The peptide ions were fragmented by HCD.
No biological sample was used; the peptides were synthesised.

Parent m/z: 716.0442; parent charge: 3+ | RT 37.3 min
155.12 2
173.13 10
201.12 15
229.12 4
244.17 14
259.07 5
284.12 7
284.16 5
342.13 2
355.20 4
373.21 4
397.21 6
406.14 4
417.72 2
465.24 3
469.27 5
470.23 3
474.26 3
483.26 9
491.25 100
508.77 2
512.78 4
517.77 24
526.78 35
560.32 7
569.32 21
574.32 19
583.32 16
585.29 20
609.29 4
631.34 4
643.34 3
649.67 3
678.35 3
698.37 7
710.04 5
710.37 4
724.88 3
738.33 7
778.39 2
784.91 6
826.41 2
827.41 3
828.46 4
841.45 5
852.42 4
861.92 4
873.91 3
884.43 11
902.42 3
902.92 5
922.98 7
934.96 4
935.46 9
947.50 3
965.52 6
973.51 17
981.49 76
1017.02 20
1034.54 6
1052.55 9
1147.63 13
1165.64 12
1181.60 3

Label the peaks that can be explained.
y2 at 244.17; y3 at 373.21; y5 at 585.29; y6 at 698.37; y7 at 827.41; y8 at 884.43; y9 at 981.49; y9++ at 491.25; y11 at 1181.60; y14++ at 784.91; y15++ at 841.45; y16++ at 922.98; y17++ at 973.51; y18++ at 1017.02; y18+++ at 678.35; b2 at 201.12; b7 at 828.46; b8 at 965.52; b8++ at 483.26; b9 at 1052.55; b9++ at 526.78; b10 at 1165.64; b10++ at 583.32; b13++ at 724.88; y3-H2O at 355.20; b3-H2O at 284.16; b8-H2O at 947.50; b8-H2O++ at 474.26; b9-H2O at 1034.54; b9-H2O++ at 517.77; b10-H2O at 1147.63; b10-H2O++ at 574.32; a2 at 173.13; parent-H2O+++ at 710.04; parent-NH3+++ at 710.37; internal PGE at 284.12; internal PDE at 342.13; internal IPGE at 397.21; internal PGELPD at 609.29

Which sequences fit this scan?
ISTYLHLHSIPGELPDEPK
Reliability: 0.99
Competing matches: n/a